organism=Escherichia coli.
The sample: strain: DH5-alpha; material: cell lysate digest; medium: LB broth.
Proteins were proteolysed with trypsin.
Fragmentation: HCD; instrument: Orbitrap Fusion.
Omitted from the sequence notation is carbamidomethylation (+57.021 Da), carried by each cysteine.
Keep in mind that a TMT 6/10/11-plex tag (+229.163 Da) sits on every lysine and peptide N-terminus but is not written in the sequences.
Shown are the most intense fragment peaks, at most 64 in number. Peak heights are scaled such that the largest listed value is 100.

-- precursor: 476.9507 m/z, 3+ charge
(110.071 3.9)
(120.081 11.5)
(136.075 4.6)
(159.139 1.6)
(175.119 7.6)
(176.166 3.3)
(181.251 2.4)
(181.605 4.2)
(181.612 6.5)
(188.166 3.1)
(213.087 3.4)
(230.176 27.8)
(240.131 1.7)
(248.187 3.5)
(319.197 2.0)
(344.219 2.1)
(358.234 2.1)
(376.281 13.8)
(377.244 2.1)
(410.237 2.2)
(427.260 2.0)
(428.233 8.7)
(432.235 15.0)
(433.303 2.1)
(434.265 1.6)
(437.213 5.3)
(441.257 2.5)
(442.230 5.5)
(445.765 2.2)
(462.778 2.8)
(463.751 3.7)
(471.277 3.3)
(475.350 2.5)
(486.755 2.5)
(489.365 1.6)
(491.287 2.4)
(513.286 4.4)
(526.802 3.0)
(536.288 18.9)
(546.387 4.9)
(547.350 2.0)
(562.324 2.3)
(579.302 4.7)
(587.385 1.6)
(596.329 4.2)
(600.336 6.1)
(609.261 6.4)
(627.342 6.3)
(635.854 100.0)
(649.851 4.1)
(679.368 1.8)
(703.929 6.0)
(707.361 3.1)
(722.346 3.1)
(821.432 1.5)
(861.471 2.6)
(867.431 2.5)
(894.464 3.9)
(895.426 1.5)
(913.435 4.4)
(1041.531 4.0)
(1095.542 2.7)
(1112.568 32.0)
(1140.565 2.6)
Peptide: FNAIGEAVK, carrying a sodium ion in place of a proton (+21.982 Da) at an undetermined site
Chance of being right: 0.40
Neutral mass: 1427.830 Da
Marked peaks: 120.081 [Imm-F], 376.281 [y1], 377.244 [b1], 434.265 [y6 2+], 471.277 [precursor-NH3 3+], 475.350 [y2], 491.287 [b2], 526.802 [y8 2+], 546.387 [y3], 562.324 [b3]